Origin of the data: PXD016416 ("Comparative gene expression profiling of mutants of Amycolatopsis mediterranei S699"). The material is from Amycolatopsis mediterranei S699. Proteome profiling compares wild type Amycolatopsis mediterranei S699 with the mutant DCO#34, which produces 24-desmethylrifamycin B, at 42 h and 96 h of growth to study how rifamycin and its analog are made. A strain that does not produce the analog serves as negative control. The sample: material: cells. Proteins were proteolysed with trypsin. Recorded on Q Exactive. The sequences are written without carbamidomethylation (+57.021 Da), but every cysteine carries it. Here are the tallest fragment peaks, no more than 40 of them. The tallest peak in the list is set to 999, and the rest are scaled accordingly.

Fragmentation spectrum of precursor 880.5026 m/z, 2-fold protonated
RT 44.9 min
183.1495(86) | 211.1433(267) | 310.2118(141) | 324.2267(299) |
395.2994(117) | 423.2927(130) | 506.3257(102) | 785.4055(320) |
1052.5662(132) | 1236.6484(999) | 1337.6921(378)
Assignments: y7 at 785.4055; y10 at 1052.5662; y12 at 1236.6484; y13 at 1337.6921; b2 at 211.1433; b3 at 324.2267; b4 at 423.2927; b5-H2O at 506.3257; a2 at 183.1495; a4 at 395.2994; internal PLV at 310.2118
Suggested sequence: LPLVTPSPAVPSPETVR (probable, 90%)
PTMs: none
Calculated mass: 1758.9880 Da
Matched intensity: 100%
Bond coverage: 6 of 16
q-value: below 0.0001
From protein: Pyruvate dehydrogenase (RAM_23065, A0A9R0U9W6)
Residues whose order the peaks leave open: L1-P2, P6-S7, P8-V10, P11-R17